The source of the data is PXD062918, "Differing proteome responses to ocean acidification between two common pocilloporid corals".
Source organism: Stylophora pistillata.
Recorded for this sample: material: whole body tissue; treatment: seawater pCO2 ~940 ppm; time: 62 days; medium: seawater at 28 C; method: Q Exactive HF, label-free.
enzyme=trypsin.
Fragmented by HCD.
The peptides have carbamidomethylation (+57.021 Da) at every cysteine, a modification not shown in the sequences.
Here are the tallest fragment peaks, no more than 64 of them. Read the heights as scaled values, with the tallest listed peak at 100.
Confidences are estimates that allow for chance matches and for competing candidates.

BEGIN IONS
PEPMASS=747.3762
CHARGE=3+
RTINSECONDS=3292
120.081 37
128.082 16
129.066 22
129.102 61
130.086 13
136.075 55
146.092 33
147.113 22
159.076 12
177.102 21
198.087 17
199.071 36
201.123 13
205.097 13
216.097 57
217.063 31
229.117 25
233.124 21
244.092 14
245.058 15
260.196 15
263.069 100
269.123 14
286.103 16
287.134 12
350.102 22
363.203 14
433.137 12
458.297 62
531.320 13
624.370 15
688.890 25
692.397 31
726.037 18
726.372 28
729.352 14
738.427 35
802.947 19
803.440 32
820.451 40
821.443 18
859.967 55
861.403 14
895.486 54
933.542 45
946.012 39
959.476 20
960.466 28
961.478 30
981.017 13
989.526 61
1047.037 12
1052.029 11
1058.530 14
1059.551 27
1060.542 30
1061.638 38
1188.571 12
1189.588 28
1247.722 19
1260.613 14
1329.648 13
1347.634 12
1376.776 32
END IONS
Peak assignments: 147.113 = y1 +K; 260.196 = y2 +L; 458.297 = y4 +PT; 692.397 = y6 +SF; 820.451 = y7 +Q; 933.542 = y8 +I; 1061.638 = y9 +K; 531.320 = y9++; 1247.722 = y11 +SV; 624.370 = y11++; 1376.776 = y12 +E; 688.890 = y12++; 738.427 = y13++ +V; 802.947 = y14++ +E; 859.967 = y15++ +N; 895.486 = y16++ +A; 946.012 = y17++ +T; 989.526 = y18++ +S; 1047.037 = y19++ +D; 263.069 = b2 +M(ox)D; 350.102 = b3 +S; 129.102 = y1-H2O; 130.086 = y1-NH3; 981.017 = y18-NH3++; 199.071 = b2-CH4SO; 245.058 = b2-H2O; 286.103 = b3-CH4SO; 433.137 = b4-H2O; 726.037 = p-CH4SO+++; 198.087 = internal QS-H2O; 201.123 = internal EV-CO; 216.097 = internal QS; 229.117 = internal EV; 244.092 = internal NE; 269.123 = internal TAN-H2O; 287.134 = internal TAN; 120.081 = Imm-F; 726.372 = p-CH4SO+++ iso1
Candidate peptides:
1. M(ox)DSTANEVESVKIQSFPTLK (high, 99%)
Elemental formula: C96H158N24O35S | Calculated mass: 2239.1042 Da | Intensity explained: 68% | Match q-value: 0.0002 | Source protein: Protein disulfide-isomerase (pdi-2, A0A2B4RVE6)